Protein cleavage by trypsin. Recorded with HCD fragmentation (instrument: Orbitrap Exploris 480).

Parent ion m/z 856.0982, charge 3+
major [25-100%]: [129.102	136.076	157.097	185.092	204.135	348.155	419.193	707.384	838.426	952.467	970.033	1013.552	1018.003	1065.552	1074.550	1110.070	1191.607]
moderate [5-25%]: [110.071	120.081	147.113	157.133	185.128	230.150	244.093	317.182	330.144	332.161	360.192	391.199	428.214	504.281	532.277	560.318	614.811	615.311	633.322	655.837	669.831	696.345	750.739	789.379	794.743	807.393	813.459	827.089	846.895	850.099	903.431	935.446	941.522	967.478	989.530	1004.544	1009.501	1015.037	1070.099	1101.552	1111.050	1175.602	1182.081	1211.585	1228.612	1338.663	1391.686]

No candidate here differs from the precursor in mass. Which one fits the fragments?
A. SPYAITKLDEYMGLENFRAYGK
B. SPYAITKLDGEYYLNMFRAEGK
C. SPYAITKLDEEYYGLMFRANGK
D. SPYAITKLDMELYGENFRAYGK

(B)

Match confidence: 99%
Marked peaks: 136.076 = imm(Y), 952.467 = y8, 419.193 = b4, 1018.003 = y17(2+), 1065.552 = y9, 129.102 = y1-H2O, 157.097 = a2, 1074.550 = y18(2+), 1191.607 = y20(2+), 348.155 = b3, 204.135 = y2, 838.426 = y7, 1110.070 = y19(2+), 185.092 = b2, 707.384 = y6, 532.277 = b5, 1228.612 = y10, 967.478 = y16(2+), 903.431 = y15(2+), 185.128 = int(AI), 157.133 = int(AI-CO), 789.379 = y13(2+), 827.089 = y21(3+), 1175.602 = b11, 1338.663 = b12, 147.113 = y1, 330.144 = b3-H2O, 504.281 = a5, 935.446 = y8-NH3, 391.199 = a4, 120.081 = imm(F), 846.895 = y14(2+), 332.161 = int(PYA), 1009.501 = y17-NH3(2+), 615.311 = b6-H2O, 230.150 = int(TK), 989.530 = b9, 850.099 = prec-H2O(3+), 1391.686 = y11, 1182.081 = b20(2+), 696.345 = y11(2+), 633.322 = b6, 560.318 = y5, 614.811 = y10(2+), 1211.585 = y10-NH3, 669.831 = b12(2+), 1101.552 = y19-NH3(2+)